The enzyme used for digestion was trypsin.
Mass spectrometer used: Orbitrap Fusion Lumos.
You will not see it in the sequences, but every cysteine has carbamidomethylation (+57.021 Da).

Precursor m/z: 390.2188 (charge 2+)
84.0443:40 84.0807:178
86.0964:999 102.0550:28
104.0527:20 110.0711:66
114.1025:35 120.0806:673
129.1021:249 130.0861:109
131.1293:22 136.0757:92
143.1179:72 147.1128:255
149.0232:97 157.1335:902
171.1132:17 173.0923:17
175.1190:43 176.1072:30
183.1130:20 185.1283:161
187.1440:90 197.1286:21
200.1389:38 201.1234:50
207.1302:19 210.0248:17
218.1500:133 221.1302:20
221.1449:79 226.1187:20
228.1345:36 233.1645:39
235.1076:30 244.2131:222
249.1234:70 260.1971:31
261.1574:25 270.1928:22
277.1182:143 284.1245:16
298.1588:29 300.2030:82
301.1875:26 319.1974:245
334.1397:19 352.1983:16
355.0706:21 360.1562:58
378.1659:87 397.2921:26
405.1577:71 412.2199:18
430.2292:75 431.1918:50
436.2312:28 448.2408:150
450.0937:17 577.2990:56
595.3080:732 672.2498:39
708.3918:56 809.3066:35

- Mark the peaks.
  y1 +K at 147.1128; y2 +A at 218.1500; y3 +T at 319.1974; y4 +E at 448.2408; y5 +F at 595.3080; y5^2 at 298.1588; y6 +L at 708.3918; b2 +AL at 185.1283; y1-18 at 129.1021; y1-17 at 130.0861; y2-18 at 200.1389; y2-17 at 201.1234; y3-18 at 301.1875; y4-18 at 430.2292; y5-18 at 577.2990; a2 at 157.1335; TA internal at 173.0923; LF-28 internal at 233.1645; FE-28 internal at 249.1234; LF internal at 261.1574; FE internal at 277.1182; FET-18 internal at 360.1562; FET internal at 378.1659; immonium E-18 at 84.0443; immonium K-17 at 84.0807; immonium L/I at 86.0964; immonium E at 102.0550; immonium F at 120.0806

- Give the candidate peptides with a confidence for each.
  ALFETAK - 99%

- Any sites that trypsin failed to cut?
  It has none.

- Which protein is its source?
  Uncharacterized protein (EHI_096340, C4LWE7), residues 289 to 295.